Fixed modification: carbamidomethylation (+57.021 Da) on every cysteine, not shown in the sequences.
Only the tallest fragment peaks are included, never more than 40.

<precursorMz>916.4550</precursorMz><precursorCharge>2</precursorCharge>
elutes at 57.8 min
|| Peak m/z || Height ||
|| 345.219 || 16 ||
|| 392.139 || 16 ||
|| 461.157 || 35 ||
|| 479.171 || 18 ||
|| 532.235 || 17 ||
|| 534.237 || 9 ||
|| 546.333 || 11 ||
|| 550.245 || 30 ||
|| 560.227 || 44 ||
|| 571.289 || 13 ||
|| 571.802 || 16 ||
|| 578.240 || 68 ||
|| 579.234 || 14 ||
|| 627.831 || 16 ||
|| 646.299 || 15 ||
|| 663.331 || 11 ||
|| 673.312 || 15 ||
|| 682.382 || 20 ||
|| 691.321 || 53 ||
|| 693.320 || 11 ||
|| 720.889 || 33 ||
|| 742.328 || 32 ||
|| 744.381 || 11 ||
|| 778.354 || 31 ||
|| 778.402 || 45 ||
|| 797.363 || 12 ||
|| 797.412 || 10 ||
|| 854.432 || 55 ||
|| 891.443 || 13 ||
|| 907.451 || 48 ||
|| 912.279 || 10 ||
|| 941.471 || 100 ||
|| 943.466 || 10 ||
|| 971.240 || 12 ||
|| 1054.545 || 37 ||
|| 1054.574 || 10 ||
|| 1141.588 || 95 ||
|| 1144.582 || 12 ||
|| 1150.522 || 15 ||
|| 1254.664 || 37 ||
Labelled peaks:
y3	345.219
y6	682.382
y7	797.412
y8	854.432
y9	941.471
y10	1054.574
y11	1141.588
y11++	571.289
y12	1254.664
y12++	627.831
y14++	720.889
y15++	778.402
b3	392.139
b4	479.171
b5	578.240
b6	691.321
b7	778.354
b8	891.443
b11	1150.522
b4-H2O	461.157
b5-H2O	560.227
b6-H2O	673.312
a5	550.245
a6	663.331
parent-H2O++	907.451
Likeliest peptide: FEDSVISLSGDHSIIGR (confidence 99%)
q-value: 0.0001; Observed mass: 1830.895 Da; Specificity: one end was not made by the enzyme; Residues the ladder does not order: F1-E2, H12-I14, I15-R17

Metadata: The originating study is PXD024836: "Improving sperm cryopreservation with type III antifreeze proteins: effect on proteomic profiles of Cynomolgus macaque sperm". The study asks how antifreeze protein III (AFP III) protects cynomolgus macaque sperm during cryopreservation. Sperm proteomes of three groups were compared: fresh sperm, sperm frozen-thawed without AFP III, and sperm frozen-thawed with 0.1 µg/ml AFP III. The sample: organism: Macaca fascicularis; material: sperm. Enzyme: trypsin. The peptides were measured on timsTOF Pro.